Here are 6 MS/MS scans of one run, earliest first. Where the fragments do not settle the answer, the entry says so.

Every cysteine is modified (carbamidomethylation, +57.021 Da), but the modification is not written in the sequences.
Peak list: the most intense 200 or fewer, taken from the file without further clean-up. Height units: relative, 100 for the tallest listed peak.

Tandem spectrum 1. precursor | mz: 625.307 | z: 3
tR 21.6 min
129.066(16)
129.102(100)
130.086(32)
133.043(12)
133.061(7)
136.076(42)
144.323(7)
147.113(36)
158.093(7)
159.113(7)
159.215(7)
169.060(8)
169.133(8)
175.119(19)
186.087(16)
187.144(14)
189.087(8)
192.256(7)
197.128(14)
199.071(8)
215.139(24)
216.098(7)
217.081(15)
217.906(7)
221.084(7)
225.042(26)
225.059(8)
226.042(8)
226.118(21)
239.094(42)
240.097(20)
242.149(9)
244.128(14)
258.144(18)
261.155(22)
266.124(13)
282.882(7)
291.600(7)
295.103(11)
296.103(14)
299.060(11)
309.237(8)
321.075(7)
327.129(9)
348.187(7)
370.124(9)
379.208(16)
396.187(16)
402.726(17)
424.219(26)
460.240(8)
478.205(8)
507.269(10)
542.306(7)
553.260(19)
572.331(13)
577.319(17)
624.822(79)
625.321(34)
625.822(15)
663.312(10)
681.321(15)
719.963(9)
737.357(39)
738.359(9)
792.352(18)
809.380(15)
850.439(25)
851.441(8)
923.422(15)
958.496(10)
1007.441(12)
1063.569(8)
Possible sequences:
  LQHQTELTNQQEYNK: very high
Modifications: none | Protein's organism: Sparus aurata
Peaks accounted for: 129.102 y1-H2O, 130.086 y1-NH3, 136.076 imm. Y, 147.113 y1, 242.149 b2, 244.128 y2-NH3, 261.155 y2, 379.208 b3, 396.187 y6-H2O^2+, 424.219 y3, 507.269 b4, 553.260 y4, 663.312 y5-H2O, 681.321 y5, 737.357 b6, 738.359 b6 M+1, 792.352 y6-NH3, 809.380 y6, 850.439 b7, 851.441 b7 M+1, 923.422 y7, 1007.441 y8-NH3

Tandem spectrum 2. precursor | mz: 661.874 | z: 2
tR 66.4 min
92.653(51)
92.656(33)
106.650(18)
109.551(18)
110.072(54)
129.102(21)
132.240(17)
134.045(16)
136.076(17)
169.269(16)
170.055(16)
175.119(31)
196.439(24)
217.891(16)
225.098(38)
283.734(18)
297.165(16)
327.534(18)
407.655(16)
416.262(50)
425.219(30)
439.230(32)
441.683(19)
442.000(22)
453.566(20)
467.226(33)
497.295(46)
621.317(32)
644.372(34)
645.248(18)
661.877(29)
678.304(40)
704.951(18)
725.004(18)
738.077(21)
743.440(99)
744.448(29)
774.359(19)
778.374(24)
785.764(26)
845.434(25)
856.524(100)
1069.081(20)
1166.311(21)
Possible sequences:
  LESHLVLDQLR: very high
Modifications: none | Protein's organism: Sparus aurata
Peaks accounted for: 110.072 imm. H, 175.119 y1, 416.262 y3, 439.230 a4, 467.226 b4, 497.295 y8^2+, 644.372 y5, 661.877 p^2+, 743.440 y6, 744.448 y6 M+1, 856.524 y7

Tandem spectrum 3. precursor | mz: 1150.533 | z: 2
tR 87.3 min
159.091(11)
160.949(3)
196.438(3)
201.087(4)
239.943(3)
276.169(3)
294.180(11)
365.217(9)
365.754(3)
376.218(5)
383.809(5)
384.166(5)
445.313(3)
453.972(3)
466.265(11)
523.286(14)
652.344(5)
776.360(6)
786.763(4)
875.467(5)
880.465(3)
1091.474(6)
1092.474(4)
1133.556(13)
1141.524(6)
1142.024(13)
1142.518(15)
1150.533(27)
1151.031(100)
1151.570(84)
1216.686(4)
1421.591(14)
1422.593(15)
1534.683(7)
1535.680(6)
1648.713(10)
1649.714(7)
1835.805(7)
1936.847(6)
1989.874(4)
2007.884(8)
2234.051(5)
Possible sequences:
  EAYNQVRDDNTDINWTAFK: high
Modifications: none | Protein's organism: Sparus aurata
Peaks accounted for: 159.091 imm. W, 201.087 b2, 276.169 y2-H2O, 294.180 y2, 365.217 y3, 466.265 y4, 652.344 y5, 1091.474 b9, 1092.474 b9 M+1, 1141.524 p-H2O^2+, 1142.024 p-NH3^2+, 1142.518 p-NH3^2+ M+1, 1150.533 p^2+, 1421.591 b12, 1422.593 b12 M+1, 1534.683 b13, 1535.680 b13 M+1, 1648.713 b14, 1649.714 b14 M+1

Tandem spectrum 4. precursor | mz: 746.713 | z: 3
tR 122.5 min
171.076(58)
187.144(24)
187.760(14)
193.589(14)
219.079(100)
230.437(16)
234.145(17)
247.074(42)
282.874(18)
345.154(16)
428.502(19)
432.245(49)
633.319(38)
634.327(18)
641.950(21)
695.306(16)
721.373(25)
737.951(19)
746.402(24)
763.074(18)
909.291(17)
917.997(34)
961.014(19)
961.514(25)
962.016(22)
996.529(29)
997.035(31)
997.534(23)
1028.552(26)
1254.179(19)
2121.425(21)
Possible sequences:
  DMASFNERPIIFALSNPTSK: high
Modifications: none
Peaks accounted for: 219.079 a2, 234.145 y2, 247.074 b2, 432.245 y4, 633.319 y6, 634.327 y6 M+1, 961.014 y17^2+, 961.514 y17^2+ M+1, 962.016 y17^2+ M+2, 996.529 y18^2+, 997.035 y18^2+ M+1, 997.534 y18^2+ M+2

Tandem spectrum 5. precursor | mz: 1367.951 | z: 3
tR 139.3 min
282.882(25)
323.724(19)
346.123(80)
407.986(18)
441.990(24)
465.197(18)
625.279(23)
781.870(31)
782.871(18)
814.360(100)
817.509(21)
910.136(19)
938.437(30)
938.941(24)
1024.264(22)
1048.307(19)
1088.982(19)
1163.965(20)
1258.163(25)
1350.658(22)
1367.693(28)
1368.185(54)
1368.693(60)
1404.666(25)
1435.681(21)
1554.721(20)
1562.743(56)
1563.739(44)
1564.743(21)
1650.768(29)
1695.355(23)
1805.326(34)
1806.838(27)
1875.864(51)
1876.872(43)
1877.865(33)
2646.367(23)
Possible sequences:
  TEDFPSGSGGSNSATVYNIDINPESPDFYLIGHCIDGR: low
Peaks accounted for: 346.123 b3, 781.870 y13^2+, 814.360 y7, 938.437 y16^2+, 938.941 y16^2+ M+1, 1350.658 y11, 1404.666 y24^2+, 1562.743 y13, 1563.739 y13 M+1, 1564.743 y13 M+2, 1805.326 y34^2+, 1875.864 y16, 1876.872 y16 M+1, 1877.865 y16 M+2

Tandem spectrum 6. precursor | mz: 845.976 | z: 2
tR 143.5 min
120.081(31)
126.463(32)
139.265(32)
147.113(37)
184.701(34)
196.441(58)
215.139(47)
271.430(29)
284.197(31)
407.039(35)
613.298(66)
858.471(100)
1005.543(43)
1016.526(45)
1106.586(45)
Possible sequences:
  GLITSLTFPGMVLDVK: high
Modifications: none | Protein's organism: Sparus aurata
Peaks accounted for: 120.081 imm. F, 147.113 y1, 215.139 int. IT, 284.197 b3, 613.298 int. PGMVLD, 858.471 y8, 1005.543 y9, 1106.586 y10

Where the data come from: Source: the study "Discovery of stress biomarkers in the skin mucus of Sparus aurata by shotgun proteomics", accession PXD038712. The origin of the sample is Sparus aurata. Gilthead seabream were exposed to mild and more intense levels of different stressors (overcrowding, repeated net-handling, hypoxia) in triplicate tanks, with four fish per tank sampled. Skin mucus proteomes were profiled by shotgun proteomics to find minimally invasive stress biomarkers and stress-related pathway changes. Enzymatic digestion was performed using trypsin. The peptides were measured on Q Exactive.